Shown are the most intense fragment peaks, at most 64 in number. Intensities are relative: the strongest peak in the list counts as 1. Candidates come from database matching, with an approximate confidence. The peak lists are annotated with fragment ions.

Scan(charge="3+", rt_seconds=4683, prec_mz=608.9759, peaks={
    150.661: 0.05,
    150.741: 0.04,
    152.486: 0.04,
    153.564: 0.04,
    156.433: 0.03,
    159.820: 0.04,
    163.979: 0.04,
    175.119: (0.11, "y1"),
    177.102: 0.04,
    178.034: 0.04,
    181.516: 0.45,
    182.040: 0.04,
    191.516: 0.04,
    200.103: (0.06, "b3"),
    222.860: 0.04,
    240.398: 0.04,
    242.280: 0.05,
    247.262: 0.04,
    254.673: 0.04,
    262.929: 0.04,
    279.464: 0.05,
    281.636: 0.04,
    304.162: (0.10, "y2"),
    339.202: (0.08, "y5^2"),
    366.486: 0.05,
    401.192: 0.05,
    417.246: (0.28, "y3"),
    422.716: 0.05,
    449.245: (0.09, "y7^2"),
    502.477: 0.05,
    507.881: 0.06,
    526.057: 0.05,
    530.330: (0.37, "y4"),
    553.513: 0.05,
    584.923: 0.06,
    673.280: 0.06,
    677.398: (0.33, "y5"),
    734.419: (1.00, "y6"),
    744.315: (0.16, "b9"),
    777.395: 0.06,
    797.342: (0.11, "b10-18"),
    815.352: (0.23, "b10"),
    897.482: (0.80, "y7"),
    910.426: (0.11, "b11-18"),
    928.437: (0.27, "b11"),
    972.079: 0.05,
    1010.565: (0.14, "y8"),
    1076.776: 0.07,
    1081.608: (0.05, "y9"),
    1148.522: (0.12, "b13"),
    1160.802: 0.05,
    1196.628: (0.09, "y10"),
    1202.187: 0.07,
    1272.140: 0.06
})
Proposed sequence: AAGAGETADALYGFLLER
Reliability: almost certain
Calculated monoisotopic mass: 1823.9054 Da
Precursor mass error: +0.3 ppm
Matched intensity: 69%
Bonds covered: 11 of 17
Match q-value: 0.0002
Protein: Dynein-1-beta heavy chain, flagellar inner arm I1 complex (DHC10, Q9MBF8)
Location: 2950-2967
Taxon: Chlamydomonas reinhardtii
Residues the ladder does not order: A1-G3, A4-A8

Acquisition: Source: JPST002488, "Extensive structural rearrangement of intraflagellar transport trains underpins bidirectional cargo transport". Sample: Chlamydomonas reinhardtii. Experimental condition: strain: CC-4422 (dhc1b-3, mt+); genotype: dhc1b-3 temperature-sensitive dynein-2 heavy chain mutant; material: cilia; treatment: 34 °C for 10 hours, in situ DSSO cross-linking; medium: Tris-acetate-phosphate (TAP); extract: DSSO cross-linked peptides, size exclusion chromatography fraction; fraction: SEC C4. The protease here was trypsin. Note that the instrument was Orbitrap Eclipse.